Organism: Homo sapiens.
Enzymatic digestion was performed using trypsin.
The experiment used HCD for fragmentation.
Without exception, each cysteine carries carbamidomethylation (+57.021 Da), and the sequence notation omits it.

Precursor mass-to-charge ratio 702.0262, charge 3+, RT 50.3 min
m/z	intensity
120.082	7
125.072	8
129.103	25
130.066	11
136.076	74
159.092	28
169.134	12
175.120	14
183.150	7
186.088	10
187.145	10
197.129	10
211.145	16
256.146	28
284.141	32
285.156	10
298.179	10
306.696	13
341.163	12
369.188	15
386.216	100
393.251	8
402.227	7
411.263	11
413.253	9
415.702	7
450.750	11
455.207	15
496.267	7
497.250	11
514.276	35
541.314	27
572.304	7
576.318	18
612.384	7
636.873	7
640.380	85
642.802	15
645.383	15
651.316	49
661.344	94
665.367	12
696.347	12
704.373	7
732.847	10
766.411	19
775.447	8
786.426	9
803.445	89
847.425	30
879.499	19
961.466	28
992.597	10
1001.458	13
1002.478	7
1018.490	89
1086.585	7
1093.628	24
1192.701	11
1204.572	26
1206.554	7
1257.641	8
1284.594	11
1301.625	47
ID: GGLKGQVYPWGNWFQPNR [99%]
Mods: none
Formula: C99H138N28O24
Calculated monoisotopic mass: 2103.0439 Da
Intensity explained: 78%
Bond coverage: 12 of 17
From protein: Inactive C-alpha-formylglycine-generating enzyme 2 (SUMF2, Q8NBJ7)
Observed mass: 2103.057 Da
Order not shown by the fragments: G1-G5, P16-N17
Fragment matches:
120.082	7	immonium F
125.072	8	unassigned
129.103	25	unassigned
130.066	11	unassigned
136.076	74	immonium Y
159.092	28	immonium W
169.134	12	unassigned
175.120	14	y1
183.150	7	unassigned
186.088	10	int. GQ
187.145	10	unassigned
197.129	10	unassigned
211.145	16	unassigned
256.146	28	int. PW-CO
284.141	32	int. PW
285.156	10	int. GQV
298.179	10	unassigned
306.696	13	unassigned
341.163	12	int. PWG
369.188	15	y3-NH3
386.216	100	y3
393.251	8	unassigned
402.227	7	b8++
411.263	11	unassigned
413.253	9	b5
415.702	7	y6-NH3++
450.750	11	b9++
455.207	15	int. PWGN
496.267	7	y4-H2O
497.250	11	y4-NH3
514.276	35	y4
541.314	27	b6
572.304	7	b11++
576.318	18	unassigned
612.384	7	a7
636.873	7	unassigned
640.380	85	b7
642.802	15	y10-NH3++
645.383	15	unassigned
651.316	49	y10++
661.344	94	y5
665.367	12	unassigned
696.347	12	prec-NH3+++
704.373	7	unassigned
732.847	10	y11++
766.411	19	unassigned
775.447	8	a8
786.426	9	unassigned
803.445	89	b8
847.425	30	y6
879.499	19	unassigned
961.466	28	y7
992.597	10	unassigned
1001.458	13	y8-NH3
1002.478	7	unassigned
1018.490	89	y8
1086.585	7	b10
1093.628	24	unassigned
1192.701	11	unassigned
1204.572	26	y9
1206.554	7	unassigned
1257.641	8	b12
1284.594	11	y10-NH3
1301.625	47	y10